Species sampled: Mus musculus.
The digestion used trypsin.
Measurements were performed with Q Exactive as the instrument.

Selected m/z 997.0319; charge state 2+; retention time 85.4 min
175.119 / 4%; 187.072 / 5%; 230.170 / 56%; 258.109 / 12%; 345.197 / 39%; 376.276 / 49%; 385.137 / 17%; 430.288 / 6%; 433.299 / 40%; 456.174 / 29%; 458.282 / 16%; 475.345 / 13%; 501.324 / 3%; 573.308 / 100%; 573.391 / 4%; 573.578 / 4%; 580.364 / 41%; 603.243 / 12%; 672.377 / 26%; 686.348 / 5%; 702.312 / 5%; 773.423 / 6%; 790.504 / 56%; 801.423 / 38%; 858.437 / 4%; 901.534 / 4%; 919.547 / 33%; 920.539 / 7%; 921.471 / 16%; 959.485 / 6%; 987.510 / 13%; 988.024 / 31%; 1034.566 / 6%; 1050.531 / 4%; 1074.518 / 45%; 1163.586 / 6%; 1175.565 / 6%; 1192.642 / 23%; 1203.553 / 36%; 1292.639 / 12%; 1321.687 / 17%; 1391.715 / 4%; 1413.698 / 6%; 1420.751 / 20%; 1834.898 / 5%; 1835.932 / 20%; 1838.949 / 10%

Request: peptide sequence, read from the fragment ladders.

The uncharged mass of the precursor at m/z 997.0319 (2+) is 1992.049 Da.

y ladder from the C-terminus, baseline water + proton = 19.018:
y1 376.276: +357.258 = K(+229.16)
y2 433.299: +57.023 = G
y3 580.364: +147.065 = F
y5 790.504: +210.140 = a gap consistent with L/I + P
y6 919.547: +129.043 = E
y7 1034.566: +115.019 = D
y9 1192.642: +158.076 = a gap consistent with A + S, or G + T
y10 1321.687: +129.045 = E
y11 1420.751: +99.064 = V
Between the last y ion and the whole peptide (MH+): 572.31 = an open gap

The b ladder begins at 1.007 (a proton) and is read from the N-terminus:
b1 345.197: +344.190 = D with the terminal +229.16
b2 458.282: +113.085 = L/I
b3 573.308: +115.026 = D
b4 672.377: +99.069 = V
b5 801.423: +129.046 = E
b6 858.437: +57.014 = G
b7 959.485: +101.048 = T
b8 1074.518: +115.033 = D
b9 1203.553: +129.035 = E
b11 1413.698: +210.145 = a gap consistent with L/I + P
What remains between the final b ion and the whole peptide (MH+, less water)? 561.35 = an open gap

Combined: [+229.1629]-DLDVEGTDE(210.145 Da)FGK[+229.1629]. These steps give only the mass of each gap. Each L may be isoleucine.

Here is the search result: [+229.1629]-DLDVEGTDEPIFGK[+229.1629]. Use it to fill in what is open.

210.145: PI, 210.137 by calculation
The peptide's calculated mass is 1992.046 Da.

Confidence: 0.99
Annotated peaks: b3 at 573.308 | y5 at 790.504 | tag ion at 230.170 | y1 at 376.276 | b8 at 1074.518 | y3 at 580.364 | y2 at 433.299 | b1 at 345.197 | b5 at 801.423 | b9 at 1203.553 | y6 at 919.547 | prec-H2O++ at 988.024 | b4 at 672.377 | y9 at 1192.642 | y11 at 1420.751 | y10 at 1321.687 | b2 at 458.282 | a2 at 430.288 | a9 at 1175.565 | y7 at 1034.566 | b7 at 959.485 | a5 at 773.423 | b11 at 1413.698 | int(EG) at 187.072 | y6-H2O at 901.534 | b6 at 858.437